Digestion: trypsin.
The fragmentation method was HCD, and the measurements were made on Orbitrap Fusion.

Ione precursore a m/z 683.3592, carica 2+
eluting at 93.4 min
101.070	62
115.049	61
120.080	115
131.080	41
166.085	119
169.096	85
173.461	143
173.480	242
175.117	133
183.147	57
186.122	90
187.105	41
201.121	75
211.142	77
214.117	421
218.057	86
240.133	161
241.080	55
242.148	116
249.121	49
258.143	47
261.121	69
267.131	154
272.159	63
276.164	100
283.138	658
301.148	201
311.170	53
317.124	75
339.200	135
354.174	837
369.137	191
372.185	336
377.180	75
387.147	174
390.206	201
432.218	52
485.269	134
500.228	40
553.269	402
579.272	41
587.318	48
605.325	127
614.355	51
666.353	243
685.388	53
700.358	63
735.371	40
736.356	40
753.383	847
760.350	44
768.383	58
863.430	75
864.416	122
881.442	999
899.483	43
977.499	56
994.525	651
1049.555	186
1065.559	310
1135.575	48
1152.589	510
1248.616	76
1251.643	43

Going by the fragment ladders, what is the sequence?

The precursor at m/z 683.3592 with charge 2+ has a neutral mass of 1364.704 Da.

y-ion series, C-terminus onward, starting at 19.018 (water plus a proton):
y1 175.117: +156.099 = R
y2 276.164: +101.047 = T
y3 390.206: +114.042 = N
y4 553.269: +163.063 = Y
y5 666.353: +113.084 = L/I
y6 753.383: +87.030 = S
y7 881.442: +128.059 = Q
y8 994.525: +113.083 = L/I
y9 1065.559: +71.034 = A
y10 1152.589: +87.030 = S
Remainder from the last y ion to MH+: 213.12 = possibly G + R, or N + V

b ladder from the N-terminus, baseline proton = 1.007:
b(n) 115.049: +114.042 = maybe N, or G + G
b(n) 214.117: +99.068 = V
b(n) 301.148: +87.031 = S
b(n) 372.185: +71.037 = A
b(n) 485.269: +113.084 = L/I
b(n) 700.358: +215.089 = possibly N + T, or Q + S

These singly charged ions give only part of the sequence: <gap 114.042>VSALQSLYNTR. Any L could be I.

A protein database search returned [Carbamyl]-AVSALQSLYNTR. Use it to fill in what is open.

114.042 = [Carbamyl]-A (calculated 114.043)
The whole peptide comes to 1364.705 Da, against 1364.704 measured.

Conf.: fairly confident
Labelled peaks:
175.12	y1
276.16	y2
390.21	y3
553.27	y4
666.35	y5
753.38	y6
881.44	y7
994.53	y8
1065.56	y9
1152.59	y10
115.05	b1
214.12	b2
301.15	b3
372.19	b4
485.27	b5
700.36	b7
735.37	y6-H2O
736.36	y6-NH3
863.43	y7-H2O
864.42	y7-NH3
432.22	y7-H2O^2
977.50	y8-NH3
1135.58	y10-NH3
283.14	b3-H2O
354.17	b4-H2O
186.12	a2
169.10	internal-VS-H2O
187.11	internal-VS
201.12	internal-SL
240.13	internal-VSA-H2O
242.15	internal-LQ
258.14	internal-VSA
272.16	internal-SAL
101.07	immonium Q